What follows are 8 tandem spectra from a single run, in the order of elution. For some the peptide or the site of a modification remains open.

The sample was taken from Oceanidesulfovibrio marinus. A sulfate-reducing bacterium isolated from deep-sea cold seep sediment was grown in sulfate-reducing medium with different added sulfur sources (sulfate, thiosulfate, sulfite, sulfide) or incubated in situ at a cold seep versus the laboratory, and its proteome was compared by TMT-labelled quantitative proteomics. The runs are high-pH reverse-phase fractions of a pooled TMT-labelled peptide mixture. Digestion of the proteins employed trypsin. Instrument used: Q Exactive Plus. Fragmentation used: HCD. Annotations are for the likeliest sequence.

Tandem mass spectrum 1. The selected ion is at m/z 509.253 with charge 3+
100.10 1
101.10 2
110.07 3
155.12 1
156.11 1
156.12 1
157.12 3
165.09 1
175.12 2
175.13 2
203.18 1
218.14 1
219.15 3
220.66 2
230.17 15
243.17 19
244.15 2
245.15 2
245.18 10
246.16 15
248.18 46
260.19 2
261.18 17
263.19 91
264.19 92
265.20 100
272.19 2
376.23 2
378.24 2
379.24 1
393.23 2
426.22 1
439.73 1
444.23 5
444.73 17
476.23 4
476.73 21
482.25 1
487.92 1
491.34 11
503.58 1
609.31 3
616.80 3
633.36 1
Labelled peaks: no ion series assigned
Best match: unknown
Measured neutral mass: 1524.737 Da

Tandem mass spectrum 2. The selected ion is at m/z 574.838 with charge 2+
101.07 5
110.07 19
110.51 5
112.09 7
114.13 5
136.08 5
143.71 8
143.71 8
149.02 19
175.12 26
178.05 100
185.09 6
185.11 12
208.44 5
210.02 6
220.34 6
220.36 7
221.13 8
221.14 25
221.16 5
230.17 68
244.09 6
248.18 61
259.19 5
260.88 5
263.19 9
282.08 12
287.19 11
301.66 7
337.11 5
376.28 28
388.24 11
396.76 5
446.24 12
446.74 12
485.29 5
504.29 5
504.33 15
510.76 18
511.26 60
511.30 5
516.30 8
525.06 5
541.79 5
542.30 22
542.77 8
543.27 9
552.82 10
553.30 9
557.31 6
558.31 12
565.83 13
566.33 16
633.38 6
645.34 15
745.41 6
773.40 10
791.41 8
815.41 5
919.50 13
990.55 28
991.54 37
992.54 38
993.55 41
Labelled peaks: no ion series assigned
Best match: none found
Measured neutral mass: 1147.661 Da

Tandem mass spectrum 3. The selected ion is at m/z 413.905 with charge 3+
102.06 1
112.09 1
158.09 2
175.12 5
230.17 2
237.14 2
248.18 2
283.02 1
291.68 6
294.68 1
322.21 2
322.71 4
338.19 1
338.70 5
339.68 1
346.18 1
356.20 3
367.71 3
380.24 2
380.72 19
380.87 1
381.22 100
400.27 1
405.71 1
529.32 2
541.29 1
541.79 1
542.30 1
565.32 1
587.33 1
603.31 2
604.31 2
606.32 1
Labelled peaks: no ion series assigned
Best match: no confident match
Measured neutral mass: 1238.693 Da

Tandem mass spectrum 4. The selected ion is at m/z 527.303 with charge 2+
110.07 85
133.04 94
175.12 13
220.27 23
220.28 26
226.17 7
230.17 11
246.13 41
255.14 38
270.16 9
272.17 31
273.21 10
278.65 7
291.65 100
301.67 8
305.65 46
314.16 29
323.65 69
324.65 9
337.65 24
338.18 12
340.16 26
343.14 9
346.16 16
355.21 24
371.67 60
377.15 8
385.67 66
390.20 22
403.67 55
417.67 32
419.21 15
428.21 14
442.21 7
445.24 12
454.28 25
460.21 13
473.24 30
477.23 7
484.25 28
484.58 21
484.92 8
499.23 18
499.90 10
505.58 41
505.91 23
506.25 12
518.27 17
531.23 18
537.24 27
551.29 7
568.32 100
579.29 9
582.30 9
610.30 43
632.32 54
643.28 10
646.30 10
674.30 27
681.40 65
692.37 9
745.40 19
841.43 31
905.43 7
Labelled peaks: no ion series assigned
Best match: unidentified
Measured neutral mass: 1052.591 Da
Several fragments fit a peptide of similar m/z: [TMT6plex]-C[Carbamidomethyl]M[Oxidation]HC[Carbamidomethyl]INVM[Oxidation]PR/3 at m/z 526.91, with y1 175.12, y2 272.17, y3 419.21, y4 518.27, b2 537.24, y5 632.32, b3 674.30, y6 745.40

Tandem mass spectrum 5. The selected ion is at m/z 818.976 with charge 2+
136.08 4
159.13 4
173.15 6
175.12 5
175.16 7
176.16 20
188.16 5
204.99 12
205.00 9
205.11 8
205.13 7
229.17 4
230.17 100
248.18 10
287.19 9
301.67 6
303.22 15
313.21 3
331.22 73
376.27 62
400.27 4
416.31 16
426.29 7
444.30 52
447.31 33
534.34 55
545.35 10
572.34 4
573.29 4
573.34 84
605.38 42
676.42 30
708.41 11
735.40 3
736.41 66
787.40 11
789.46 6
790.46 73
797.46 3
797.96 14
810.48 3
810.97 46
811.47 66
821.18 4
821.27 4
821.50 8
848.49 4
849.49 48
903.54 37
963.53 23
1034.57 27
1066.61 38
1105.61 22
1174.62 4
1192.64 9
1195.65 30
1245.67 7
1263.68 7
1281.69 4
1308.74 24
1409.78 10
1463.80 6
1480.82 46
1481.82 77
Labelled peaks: no ion series assigned
Best match: no peptide assigned
Measured neutral mass: 1635.937 Da

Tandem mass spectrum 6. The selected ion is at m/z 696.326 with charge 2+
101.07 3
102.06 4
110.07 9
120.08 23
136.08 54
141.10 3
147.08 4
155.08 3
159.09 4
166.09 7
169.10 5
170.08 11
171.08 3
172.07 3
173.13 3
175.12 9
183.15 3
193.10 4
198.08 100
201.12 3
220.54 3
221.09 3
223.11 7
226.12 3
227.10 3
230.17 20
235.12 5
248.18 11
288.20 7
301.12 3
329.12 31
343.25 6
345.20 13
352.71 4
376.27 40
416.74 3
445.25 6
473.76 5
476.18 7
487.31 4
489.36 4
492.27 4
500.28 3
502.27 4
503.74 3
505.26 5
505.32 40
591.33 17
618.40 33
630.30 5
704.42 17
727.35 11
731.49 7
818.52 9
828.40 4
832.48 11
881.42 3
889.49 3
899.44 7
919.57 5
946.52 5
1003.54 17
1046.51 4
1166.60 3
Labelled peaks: no ion series assigned
Best match: unknown
Measured neutral mass: 1390.637 Da

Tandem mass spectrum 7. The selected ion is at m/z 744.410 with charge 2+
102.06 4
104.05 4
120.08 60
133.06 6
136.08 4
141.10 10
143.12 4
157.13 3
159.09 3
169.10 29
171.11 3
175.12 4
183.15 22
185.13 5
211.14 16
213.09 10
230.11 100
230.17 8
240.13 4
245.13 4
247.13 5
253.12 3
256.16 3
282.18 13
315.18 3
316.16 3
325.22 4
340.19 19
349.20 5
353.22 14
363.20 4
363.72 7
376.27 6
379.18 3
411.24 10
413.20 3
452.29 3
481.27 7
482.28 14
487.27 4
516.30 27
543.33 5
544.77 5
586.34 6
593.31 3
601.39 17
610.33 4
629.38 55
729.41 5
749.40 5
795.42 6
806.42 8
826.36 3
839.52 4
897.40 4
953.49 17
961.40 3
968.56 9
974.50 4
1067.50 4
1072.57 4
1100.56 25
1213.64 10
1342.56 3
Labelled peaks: no ion series assigned
Best match: none found
Measured neutral mass: 1486.805 Da
Several fragments fit a peptide of similar m/z: [TMT6plex]-TAGGIPIEFPAIAVC[Carbamidomethyl]DGLAMNHEGM[Oxidation]R/4 at m/z 743.87, with y1 175.12, y3 379.18, b4 516.30, b5 629.38, b7 839.52, y8 961.40, b8 968.56

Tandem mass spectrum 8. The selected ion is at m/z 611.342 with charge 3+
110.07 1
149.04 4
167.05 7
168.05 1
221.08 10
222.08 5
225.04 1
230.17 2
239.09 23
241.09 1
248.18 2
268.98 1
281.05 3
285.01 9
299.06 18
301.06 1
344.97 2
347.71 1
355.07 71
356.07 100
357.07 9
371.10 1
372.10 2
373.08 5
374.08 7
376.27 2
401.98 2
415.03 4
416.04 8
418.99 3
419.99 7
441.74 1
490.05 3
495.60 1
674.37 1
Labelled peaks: immonium H 110.07, cleaved tag 230.17, b4(2+) 347.71, y1 376.27, b6(2+) 441.74
Best match: [TMT6plex]-VLHDMGLEFGQK[TMT6plex]
Reliability: probable
Mods: a TMT 6/10/11-plex tag on the N-terminus and a TMT 6/10/11-plex tag on K12; Calculated monoisotopic mass: 1831.0068 Da; Species: Oceanidesulfovibrio marinus; Measured neutral mass: 1831.004 Da